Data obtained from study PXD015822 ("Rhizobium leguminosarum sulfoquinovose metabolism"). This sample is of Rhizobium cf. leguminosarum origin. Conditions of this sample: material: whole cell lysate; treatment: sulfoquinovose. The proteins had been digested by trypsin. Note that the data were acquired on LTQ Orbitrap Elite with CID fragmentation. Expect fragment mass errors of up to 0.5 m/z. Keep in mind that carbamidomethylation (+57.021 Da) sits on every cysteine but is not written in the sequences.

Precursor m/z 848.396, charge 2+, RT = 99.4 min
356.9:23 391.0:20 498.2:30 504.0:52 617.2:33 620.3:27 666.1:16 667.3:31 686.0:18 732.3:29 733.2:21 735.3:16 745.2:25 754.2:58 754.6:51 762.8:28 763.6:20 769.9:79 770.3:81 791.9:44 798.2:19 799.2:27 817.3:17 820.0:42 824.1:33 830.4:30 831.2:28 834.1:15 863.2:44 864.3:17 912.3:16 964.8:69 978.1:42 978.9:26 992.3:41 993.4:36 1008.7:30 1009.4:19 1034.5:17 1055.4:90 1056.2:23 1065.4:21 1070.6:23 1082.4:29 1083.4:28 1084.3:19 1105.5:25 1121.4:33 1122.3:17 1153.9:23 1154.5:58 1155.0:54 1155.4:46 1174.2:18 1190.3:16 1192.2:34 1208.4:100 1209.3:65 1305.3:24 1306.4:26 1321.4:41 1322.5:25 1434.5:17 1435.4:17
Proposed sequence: TSWLSEEMDILESR
How sure: confident, 99%
Modified residues: none; Calculated monoisotopic mass: 1694.7822 Da; Explained intensity: 34%; Precursor neutral mass: 1694.777 Da; Order not shown by the fragments: S13-R14
Peaks accounted for: 356.9 -> b3-H2O | 391.0 -> y3 | 504.0 -> y4 | 617.2 -> y5 | 732.3 -> y6 | 745.2 -> y12-H2O^2 | 754.2 -> y12^2 | 798.2 -> y13^2 | 863.2 -> y7 | 864.3 -> y7 13C | 992.3 -> y8 | 1121.4 -> y9 | 1122.3 -> y9 13C | 1192.2 -> b10 | 1208.4 -> y10 | 1209.3 -> y10 13C | 1305.3 -> b11 | 1321.4 -> y11 | 1322.5 -> y11 13C | 1434.5 -> b12 | 1435.4 -> b12 13C